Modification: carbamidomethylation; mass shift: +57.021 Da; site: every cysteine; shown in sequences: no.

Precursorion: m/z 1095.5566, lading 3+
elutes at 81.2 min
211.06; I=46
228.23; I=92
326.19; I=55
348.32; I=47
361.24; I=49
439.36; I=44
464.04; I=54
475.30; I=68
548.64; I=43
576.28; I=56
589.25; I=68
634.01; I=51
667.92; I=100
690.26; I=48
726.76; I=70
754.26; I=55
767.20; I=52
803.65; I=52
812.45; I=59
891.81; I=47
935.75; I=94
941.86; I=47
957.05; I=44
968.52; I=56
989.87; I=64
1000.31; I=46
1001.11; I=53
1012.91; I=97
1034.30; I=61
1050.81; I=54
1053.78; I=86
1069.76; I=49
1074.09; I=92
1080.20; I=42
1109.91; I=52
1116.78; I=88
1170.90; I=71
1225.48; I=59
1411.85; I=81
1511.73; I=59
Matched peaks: 361.24 = y3 | 475.30 = y4 | 589.25 = y5 | 690.26 = y6 | 1116.78 = y21 2+ | 228.23 = b2 | 1053.78 = b10
What it could be:
#1 LNPVTSATRIPLIANGTIDLECGSTTNNADR (0.90)
Mods: only the fixed ones
Molecular formula: C136H230N42O50S
Precursor error: +0.4 ppm
Bond coverage: 6 of 30
Measured neutral mass: 3283.648 Da
Order not shown by the fragments: L1-N2, P3-I10, P11-T25, A29-R31

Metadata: Species of origin: Methylorubrum extorquens PA1. The sample: strain: PA1; material: bacterial cells. Protein digestion was performed with trypsin. Measured on Orbitrap Fusion (HCD). Fragment masses are of low resolution, good to about 0.5 m/z.